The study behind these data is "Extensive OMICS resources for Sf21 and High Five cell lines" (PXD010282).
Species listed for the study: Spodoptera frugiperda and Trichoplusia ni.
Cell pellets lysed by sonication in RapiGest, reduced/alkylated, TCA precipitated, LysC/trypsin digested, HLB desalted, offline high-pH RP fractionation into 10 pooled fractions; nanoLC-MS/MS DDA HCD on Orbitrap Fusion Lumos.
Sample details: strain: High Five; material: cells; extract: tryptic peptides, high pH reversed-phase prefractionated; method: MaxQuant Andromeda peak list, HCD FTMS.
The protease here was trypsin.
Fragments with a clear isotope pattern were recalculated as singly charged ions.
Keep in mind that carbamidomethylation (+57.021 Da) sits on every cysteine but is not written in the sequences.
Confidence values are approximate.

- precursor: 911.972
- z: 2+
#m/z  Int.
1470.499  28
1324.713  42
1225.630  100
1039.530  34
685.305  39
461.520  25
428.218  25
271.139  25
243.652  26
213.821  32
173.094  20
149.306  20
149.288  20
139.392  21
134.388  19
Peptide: DLAQAVSVLQIFCGSSK (90%)
Modifications: only the fixed ones | Molecular formula: C79H131N21O26S | Bonds covered: 5 of 16
Peaks accounted for:
428.218 b4
685.305 y6
1039.530 y9
1225.630 y11
1324.713 y12